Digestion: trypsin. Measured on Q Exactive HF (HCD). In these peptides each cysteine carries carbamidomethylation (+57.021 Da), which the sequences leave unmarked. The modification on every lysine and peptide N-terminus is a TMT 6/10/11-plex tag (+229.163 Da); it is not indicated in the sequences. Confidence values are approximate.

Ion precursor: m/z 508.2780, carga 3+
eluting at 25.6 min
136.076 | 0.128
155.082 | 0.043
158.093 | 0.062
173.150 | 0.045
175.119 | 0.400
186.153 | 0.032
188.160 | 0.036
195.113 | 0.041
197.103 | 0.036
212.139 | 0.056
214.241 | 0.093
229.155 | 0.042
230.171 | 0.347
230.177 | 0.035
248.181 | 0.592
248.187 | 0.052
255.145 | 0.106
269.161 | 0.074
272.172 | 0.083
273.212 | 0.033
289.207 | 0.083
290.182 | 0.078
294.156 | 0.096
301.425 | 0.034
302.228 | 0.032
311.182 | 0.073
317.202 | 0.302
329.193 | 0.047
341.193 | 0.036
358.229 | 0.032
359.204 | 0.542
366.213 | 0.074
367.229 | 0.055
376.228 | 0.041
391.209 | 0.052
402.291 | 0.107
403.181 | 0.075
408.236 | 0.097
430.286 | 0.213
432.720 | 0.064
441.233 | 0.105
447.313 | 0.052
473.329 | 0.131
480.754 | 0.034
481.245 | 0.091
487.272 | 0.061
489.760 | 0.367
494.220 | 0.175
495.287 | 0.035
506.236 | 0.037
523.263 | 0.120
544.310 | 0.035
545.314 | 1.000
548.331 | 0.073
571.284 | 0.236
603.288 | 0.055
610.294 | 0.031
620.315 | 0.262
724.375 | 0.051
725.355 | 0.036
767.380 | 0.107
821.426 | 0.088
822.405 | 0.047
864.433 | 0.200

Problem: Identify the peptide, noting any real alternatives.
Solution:
- SLDPPGRPDSPR: firm

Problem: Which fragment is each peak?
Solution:
155.082: PG internal
158.093: y1-17
175.119: y1
195.113: PP internal
230.171: cleaved tag
255.145: y2-17
272.172: y2
289.207: a1
311.182: PGR internal
317.202: b1
341.193: y3-18
359.204: y3
402.291: a2
408.236: PPGR internal
430.286: b2
432.720: y8-17(2+)
441.233: y8(2+)
480.754: y9-18(2+)
481.245: y9-17(2+)
489.760: y9(2+)
523.263: PGRPD internal
545.314: b3
571.284: y5
610.294: PGRPDS internal
620.315: PPGRPD internal
767.380: y7-17
864.433: y8-17

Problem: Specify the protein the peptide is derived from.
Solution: Metabotropic glycine receptor (Gpr158, Q8C419), residues 25 to 36.

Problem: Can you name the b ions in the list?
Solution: b1, b2 and b3.

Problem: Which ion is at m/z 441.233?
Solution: m/z 441.233 corresponds to y8(2+), i.e. the last 8 residues (PGRPDSPR), charge 2+.

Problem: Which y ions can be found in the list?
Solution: y1, y2, y3, y5, y8 and y9.